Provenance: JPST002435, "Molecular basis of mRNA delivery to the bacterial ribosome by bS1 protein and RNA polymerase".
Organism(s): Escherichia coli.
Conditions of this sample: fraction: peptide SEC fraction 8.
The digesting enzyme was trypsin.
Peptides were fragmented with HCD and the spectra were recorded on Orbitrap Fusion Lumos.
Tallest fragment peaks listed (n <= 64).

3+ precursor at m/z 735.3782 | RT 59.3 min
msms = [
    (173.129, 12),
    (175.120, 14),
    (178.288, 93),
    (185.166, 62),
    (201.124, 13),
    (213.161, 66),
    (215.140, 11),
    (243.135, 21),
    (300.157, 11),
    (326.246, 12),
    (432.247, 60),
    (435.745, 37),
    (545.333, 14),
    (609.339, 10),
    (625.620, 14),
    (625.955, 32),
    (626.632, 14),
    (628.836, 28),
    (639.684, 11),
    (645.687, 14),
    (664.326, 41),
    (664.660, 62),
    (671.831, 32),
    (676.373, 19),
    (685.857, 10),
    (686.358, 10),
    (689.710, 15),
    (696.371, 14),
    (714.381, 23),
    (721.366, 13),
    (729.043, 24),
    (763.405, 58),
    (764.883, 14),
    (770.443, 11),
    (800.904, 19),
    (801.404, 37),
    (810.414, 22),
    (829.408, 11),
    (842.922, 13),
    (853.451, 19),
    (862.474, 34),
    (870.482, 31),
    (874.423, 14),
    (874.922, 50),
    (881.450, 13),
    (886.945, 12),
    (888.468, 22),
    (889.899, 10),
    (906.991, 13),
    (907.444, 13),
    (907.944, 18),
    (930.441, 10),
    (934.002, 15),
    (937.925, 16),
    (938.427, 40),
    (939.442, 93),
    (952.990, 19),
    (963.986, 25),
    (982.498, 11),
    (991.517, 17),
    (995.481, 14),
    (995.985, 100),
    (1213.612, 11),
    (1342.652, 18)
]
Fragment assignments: 432.247 y4, 763.405 y7, 862.474 y8, 671.831 b14 2+, 888.468 y18 2+, 676.373 y6, 952.990 y19 2+, 1342.652 b14, 991.517 y9, 764.883 b16 2+, 545.333 y5, 721.366 b15 2+, 886.945 b18 2+, 300.157 b3, 1213.612 b13
Sequence: DALEAAGLKADSAEVSMIPSTK (confidence 0.90)
Mods: none
Precursor mass error: +3.9 ppm
Explained intensity: 22%
Species: Escherichia coli
Measured neutral mass: 2203.113 Da